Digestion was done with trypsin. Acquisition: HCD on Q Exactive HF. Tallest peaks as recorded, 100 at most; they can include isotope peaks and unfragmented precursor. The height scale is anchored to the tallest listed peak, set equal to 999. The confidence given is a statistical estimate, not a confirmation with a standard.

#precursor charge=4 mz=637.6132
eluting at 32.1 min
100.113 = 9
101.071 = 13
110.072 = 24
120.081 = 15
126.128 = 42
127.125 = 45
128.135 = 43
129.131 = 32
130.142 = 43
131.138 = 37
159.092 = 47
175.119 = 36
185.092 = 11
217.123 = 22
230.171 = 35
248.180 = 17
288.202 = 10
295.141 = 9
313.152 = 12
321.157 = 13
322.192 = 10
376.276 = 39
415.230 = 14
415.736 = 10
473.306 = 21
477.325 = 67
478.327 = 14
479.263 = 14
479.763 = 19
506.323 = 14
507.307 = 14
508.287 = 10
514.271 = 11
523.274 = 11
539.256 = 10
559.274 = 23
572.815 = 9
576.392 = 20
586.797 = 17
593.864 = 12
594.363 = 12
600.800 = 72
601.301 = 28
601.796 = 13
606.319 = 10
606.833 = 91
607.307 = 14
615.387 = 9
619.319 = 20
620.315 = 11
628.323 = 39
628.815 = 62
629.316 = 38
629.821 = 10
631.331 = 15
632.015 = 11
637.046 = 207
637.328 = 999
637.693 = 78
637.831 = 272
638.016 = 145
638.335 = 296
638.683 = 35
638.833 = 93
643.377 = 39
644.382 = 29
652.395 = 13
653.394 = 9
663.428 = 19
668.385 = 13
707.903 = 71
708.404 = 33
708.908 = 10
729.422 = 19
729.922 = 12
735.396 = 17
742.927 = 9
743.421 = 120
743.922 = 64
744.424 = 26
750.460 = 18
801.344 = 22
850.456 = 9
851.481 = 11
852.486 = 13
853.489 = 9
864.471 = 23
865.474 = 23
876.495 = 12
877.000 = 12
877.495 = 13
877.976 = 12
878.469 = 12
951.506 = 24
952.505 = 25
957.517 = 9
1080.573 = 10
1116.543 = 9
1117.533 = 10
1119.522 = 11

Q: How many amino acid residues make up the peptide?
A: Length: 18 residues.

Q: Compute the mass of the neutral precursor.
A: A neutral mass of 2546.424 Da follows from (m/z − 1.00728) × 4.

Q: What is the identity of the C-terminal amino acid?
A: The residue is lysine (K).

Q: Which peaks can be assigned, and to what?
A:
immonium Q	101.071
reporter	126.128
reporter	127.125
reporter	128.135
reporter	129.131
reporter	130.142
reporter	131.138
whole tag	230.171
int PSQ-H2O	295.141
int PSQ	313.152
y1	376.276
y2	477.325
y2 iso1	478.327
y3	576.392
b6^2+	593.864
b6^2+ iso1	594.363
y4	663.428
b9^2+	707.903
b9^2+ iso1	708.404
b9^2+ iso2	708.908
b10^2+	743.421
b10^2+ iso1	743.922
b10^2+ iso2	744.424
y5	750.460

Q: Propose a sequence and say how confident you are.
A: (tmt)-K(tmt)LELEDNGGAPSQSSVTK(tmt)
Est. probability: 99%
Probable second peptide in the scan: (tmt)-LYHWQSPDIHQVR, charge 3, m/z 636.68; its peaks: y1 175.119, b2 506.323, b3 643.377, y5 652.395, y7 864.471, y8 951.506, b5 957.517